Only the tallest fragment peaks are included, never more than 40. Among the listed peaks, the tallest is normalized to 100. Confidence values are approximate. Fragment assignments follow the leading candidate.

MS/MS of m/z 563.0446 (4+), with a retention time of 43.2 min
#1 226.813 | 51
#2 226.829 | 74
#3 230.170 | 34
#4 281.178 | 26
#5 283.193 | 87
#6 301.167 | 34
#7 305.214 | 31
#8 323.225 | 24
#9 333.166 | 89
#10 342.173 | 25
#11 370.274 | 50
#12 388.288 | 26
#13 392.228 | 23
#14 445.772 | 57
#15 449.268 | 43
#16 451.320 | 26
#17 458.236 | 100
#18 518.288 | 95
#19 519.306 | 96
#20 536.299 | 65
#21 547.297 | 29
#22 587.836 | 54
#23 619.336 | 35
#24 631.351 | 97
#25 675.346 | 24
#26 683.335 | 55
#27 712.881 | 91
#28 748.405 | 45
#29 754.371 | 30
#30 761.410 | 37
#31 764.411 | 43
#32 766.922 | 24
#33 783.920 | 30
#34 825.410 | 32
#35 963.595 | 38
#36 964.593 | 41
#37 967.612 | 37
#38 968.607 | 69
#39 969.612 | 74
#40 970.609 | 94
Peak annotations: 458.236 is y4; 631.351 is y8²⁺; 519.306 is y6²⁺; 518.288 is b3-H2O; 712.881 is y9²⁺; 536.299 is b3; 445.772 is y5²⁺; 683.335 is b4; 587.836 is y7²⁺; 748.405 is y10²⁺; 449.268 is b2; 761.410 is b6-CH4SO; 619.336 is b4-CH4SO; 825.410 is b6; 305.214 is whole tag; 783.920 is y11²⁺; 754.371 is b5; 392.228 is y7³⁺
Likeliest peptide: [+304.2071]-GSSM[+15.9949]AAYSHFK[+304.2071]PADR (almost certain, 99%)
PTMs: a TMTpro tag on the N-terminus, oxidation on M4 and a TMTpro tag on K11; Elemental formula: C86[13C]14H155N23[15N]4O29S; Share of listed intensity explained: 50%; From protein: Cytochrome c domain-containing protein (Bd0284, Q6MR17); Precursor neutral mass: 2248.149 Da

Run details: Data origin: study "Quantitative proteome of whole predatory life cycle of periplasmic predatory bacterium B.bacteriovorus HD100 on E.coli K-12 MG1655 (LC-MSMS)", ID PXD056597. Source species: Bdellovibrio bacteriovorus HD100. Sample conditions: strain: HD100 and K-12 MG1655; material: cell pellet; genotype: wild type; medium: Ca/HEPES buffer. The enzyme used for digestion was trypsin. Data acquired on Orbitrap Fusion Lumos.